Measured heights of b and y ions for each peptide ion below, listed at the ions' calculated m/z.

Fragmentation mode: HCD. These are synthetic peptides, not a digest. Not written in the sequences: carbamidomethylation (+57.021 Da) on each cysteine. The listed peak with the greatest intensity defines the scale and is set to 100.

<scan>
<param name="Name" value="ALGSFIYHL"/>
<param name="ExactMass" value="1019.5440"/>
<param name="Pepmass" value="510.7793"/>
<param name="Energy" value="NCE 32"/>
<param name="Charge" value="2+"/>
<x>132.102 185.128 242.150 269.161 432.224 545.308 692.377 779.409 836.430</x>
<abundance>11 50 7 98 50 13 19 18 100</abundance>
<ion>"y1" "b2" "b3" "y2" "y3" "y4" "y5" "y6" "y7"</ion>
</scan>

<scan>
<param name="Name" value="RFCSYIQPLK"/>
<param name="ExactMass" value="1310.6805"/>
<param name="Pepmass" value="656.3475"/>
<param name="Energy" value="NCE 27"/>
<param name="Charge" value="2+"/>
<x>147.113 260.197 357.250 357.655 414.197 464.207 478.226 485.308 526.753 551.240 583.295 598.392 714.303 827.387 955.445 1155.587 1165.582</x>
<abundance>23 5 81 4 14 1 13 4 9 2 1 1 20 26 100 2 16</abundance>
<ion>"y1" "y2" "y3" "b5++" "b6++" "b3" "b7++" "y4" "b8++" "b4" "b9++" "y5" "b5" "b6" "b7" "y9" "b9"</ion>
</scan>

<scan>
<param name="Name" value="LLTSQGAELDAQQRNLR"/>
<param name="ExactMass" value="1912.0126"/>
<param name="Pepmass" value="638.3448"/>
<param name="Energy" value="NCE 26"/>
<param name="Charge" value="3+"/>
<x>227.175 328.223 443.254 557.310 621.831 657.350 685.860 749.890 793.406 843.930 885.501 900.472</x>
<abundance>13 3 6 2 4 5 36 14 31 100 1 7</abundance>
<ion>"b2" "b3" "y7++" "y9++" "y10++" "y11++" "y12++" "y13++" "y14++" "y15++" "y7" "y16++"</ion>
</scan>

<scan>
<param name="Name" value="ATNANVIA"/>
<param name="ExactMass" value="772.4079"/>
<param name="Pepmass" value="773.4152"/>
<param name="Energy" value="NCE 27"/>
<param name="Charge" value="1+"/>
<x>287.135 358.172 472.215 571.283 684.367</x>
<abundance>14 18 27 100 25</abundance>
<ion>"b3" "b4" "b5" "b6" "b7"</ion>
</scan>

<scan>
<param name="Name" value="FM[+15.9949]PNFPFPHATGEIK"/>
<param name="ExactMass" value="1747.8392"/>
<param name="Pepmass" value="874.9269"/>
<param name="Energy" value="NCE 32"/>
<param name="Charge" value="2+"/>
<x>147.113 260.197 295.111 426.732 446.261 506.207 547.309 548.793 618.346 622.327 653.275 679.349 727.875 755.405 801.393 852.457 999.526 1096.579 1243.647 1357.690 1454.743</x>
<abundance>8 10 25 3 4 4 10 8 13 13 5 1 48 7 1 59 9 100 21 6 59</abundance>
<ion>"y1" "y2" "b2" "y8++" "y4" "b4" "y5" "y10++" "y6" "y11++" "b5" "y12++" "y13++" "y7" "y14++" "y8" "y9" "y10" "y11" "y12" "y13"</ion>
</scan>

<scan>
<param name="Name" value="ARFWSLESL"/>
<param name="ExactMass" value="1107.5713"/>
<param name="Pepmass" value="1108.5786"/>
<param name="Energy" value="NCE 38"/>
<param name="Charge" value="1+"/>
<x>132.102 219.134 228.146 375.214 561.293 648.325 761.409 890.452 977.484</x>
<abundance>13 26 100 22 17 26 13 74 48</abundance>
<ion>"y1" "y2" "b2" "b3" "b4" "b5" "b6" "b7" "b8"</ion>
</scan>

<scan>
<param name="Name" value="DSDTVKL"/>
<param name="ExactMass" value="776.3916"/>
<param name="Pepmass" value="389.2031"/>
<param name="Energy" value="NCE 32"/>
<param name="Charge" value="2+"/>
<x>132.102 203.066 260.197 318.093 359.265 419.141 460.313 575.340 662.372</x>
<abundance>19 32 100 5 17 7 22 27 6</abundance>
<ion>"y1" "b2" "y2" "b3" "y3" "b4" "y4" "y5" "y6"</ion>
</scan>

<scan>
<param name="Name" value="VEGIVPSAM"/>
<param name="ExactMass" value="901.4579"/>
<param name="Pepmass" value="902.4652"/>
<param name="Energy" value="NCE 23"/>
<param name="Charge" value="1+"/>
<x>399.224 405.180 498.292 504.249 595.345 674.354 682.377 753.414</x>
<abundance>16 100 26 13 2 2 2 11</abundance>
<ion>"b4" "y4" "b5" "y5" "b6" "y7" "b7" "b8"</ion>
</scan>

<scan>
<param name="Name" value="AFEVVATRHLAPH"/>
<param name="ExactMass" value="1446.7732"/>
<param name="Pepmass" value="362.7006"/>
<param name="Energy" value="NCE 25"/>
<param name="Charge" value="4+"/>
<x>156.077 219.113 253.130 301.503 324.167 334.526 348.155 365.709 367.549 399.224 410.563 416.233 437.251 447.224 451.751 459.586 501.286 550.820 574.310 615.341 902.495</x>
<abundance>31 22 89 7 15 13 10 4 10 3 5 21 5 4 100 8 80 46 3 17 5</abundance>
<ion>"y1" "b2" "y2" "y8+++" "y3" "y9+++" "b3" "y6++" "y10+++" "b11+++" "y11+++" "y7++" "y4" "b4" "y8++" "y12+++" "y9++" "y10++" "y5" "y11++" "y8"</ion>
</scan>

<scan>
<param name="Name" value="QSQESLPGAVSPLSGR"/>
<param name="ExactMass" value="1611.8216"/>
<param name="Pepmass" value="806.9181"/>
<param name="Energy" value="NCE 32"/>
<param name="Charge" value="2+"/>
<x>216.098 232.140 319.172 344.156 470.764 473.199 529.309 560.231 616.341 673.315 715.410 786.447 843.468 940.521 1053.605 1140.637 1269.680 1397.738</x>
<abundance>4 1 2 3 3 2 7 2 10 2 5 2 6 100 7 10 5 2</abundance>
<ion>"b2" "y2" "y3" "b3" "y10++" "b4" "y5" "b5" "y6" "b6" "y7" "y8" "y9" "y10" "y11" "y12" "y13" "y14"</ion>
</scan>

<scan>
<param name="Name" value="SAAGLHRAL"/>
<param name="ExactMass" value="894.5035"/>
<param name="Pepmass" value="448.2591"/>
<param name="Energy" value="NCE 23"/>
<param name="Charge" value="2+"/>
<x>159.076 203.139 230.114 248.653 287.135 305.195 333.706 347.193 359.240 369.224 382.712 400.219 404.743 496.299 537.278 609.383 666.405 693.379 737.442</x>
<abundance>29 2 11 3 12 3 24 9 12 100 16 7 22 45 5 12 38 2 36</abundance>
<ion>"b2" "y2" "b3" "y4++" "b4" "y5++" "y6++" "b7++" "y3" "y7++" "b8++" "b5" "y8++" "y4" "b6" "y5" "y6" "b7" "y7"</ion>
</scan>

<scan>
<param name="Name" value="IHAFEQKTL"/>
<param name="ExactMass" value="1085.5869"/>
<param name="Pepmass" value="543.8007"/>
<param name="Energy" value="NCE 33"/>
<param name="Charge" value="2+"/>
<x>132.102 233.150 235.132 251.150 322.187 361.245 427.730 469.256 478.253 487.259 489.303 598.298 618.346 726.357 765.414 836.451 854.452 973.510</x>
<abundance>5 29 3 100 42 16 2 17 20 41 7 20 4 18 11 28 12 4</abundance>
<ion>"y1" "y2" "b4++" "b2" "b3" "y3" "b7++" "b4" "b8++" "y8++" "y4" "b5" "y5" "b6" "y6" "y7" "b7" "y8"</ion>
</scan>